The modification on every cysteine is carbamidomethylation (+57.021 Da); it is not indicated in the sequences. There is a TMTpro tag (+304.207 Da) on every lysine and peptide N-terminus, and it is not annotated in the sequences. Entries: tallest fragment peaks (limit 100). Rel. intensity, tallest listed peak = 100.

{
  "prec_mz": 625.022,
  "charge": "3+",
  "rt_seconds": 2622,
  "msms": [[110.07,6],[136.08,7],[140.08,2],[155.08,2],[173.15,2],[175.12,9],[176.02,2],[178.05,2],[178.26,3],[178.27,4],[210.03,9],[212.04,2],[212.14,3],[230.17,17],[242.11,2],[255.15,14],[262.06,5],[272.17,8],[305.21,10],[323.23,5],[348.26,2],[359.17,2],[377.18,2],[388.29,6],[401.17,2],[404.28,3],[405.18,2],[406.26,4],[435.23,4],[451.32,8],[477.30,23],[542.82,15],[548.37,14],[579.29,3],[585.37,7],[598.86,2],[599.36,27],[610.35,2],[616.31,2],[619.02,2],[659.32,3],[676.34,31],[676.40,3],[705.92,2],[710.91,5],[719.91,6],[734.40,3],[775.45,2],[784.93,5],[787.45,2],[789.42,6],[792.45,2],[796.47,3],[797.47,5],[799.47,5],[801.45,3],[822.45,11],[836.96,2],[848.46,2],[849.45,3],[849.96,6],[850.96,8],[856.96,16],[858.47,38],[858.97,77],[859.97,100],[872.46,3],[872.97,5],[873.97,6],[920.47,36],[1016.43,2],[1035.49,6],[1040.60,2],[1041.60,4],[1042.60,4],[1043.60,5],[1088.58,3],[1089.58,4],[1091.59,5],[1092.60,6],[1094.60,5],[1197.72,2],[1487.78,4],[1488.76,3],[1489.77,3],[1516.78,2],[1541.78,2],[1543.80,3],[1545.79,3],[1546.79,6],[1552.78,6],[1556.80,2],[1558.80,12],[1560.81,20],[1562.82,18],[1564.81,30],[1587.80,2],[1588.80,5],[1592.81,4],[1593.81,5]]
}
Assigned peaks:
y1 +R	175.12
y2 +P	272.17
y3 +Y	435.23
y5 +GS	579.29
y6 +P	676.34
y7 +L	789.42
y8 +M	920.47
y9 +D	1035.49
y10++ +K	734.40
b1 +T	406.26
b3++ +KD	477.30
b4++ +M	542.82
b5 +L	1197.72
b5++	599.36
b7++ +PG	676.40
b8++ +S	719.91
b9++ +Y	801.45
y2-NH3	255.15
y6-NH3	659.32
b8-H2O++	710.91
b9-H2O++	792.45
precursor-H2O+++	619.02
internal PGS	242.11
internal PGSY	405.18
Imm-Y	136.08
tag ion	305.21
Peptide: TKDMLPGSYPR
Estimated probability: 99%
Lower-ranked matches: none found
Modified residues: only the fixed ones; Share of listed intensity explained: 29%; Cleavages seen: 10 of 10; Precursor neutral mass: 1872.044 Da

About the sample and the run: Sample organism: Mus musculus. Experimental condition: material: heart. Cleaved with trypsin. The measurements used Orbitrap Fusion Lumos as the mass spectrometer and HCD for fragmentation.